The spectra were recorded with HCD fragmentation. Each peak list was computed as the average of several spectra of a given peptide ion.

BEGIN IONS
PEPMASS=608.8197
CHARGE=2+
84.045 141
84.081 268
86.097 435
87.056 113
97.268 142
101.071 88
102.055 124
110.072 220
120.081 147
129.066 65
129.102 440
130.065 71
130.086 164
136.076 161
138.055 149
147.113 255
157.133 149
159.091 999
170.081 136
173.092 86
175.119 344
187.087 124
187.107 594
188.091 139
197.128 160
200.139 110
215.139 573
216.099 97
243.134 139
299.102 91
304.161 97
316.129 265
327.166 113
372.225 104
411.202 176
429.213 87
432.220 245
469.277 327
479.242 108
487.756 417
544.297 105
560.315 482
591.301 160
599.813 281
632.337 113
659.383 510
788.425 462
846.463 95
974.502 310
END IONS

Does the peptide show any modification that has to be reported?
No, nothing to report.

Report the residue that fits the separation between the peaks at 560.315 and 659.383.
The gap amounts to 99.068; the matching residue is valine (V) at residue mass 99.068.

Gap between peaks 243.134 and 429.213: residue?
It works out to 186.079, which fits tryptophan (W) (residue mass 186.079).

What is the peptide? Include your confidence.
ELWEVKQER
Est. probability: 99%

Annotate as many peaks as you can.
immonium E-H2O = 84.045 | immonium K-NH3 = 84.081 | immonium L/I = 86.097 | immonium Q = 101.071 | a1+ = 102.055 | immonium W = 159.091 | y1+ = 175.119 | a2+ = 215.139 | b2+ = 243.134 | y2+ = 304.161 | internal WE = 316.129 | b3-H2O+ = 411.202 | b3+ = 429.213 | y3+ = 432.220 | y7-NH3++ = 479.242 | y7++ = 487.756 | y8++ = 544.297 | y4+ = 560.315 | prec-H2O++ = 599.813 | y5+ = 659.383 | y6+ = 788.425 | y7+ = 974.502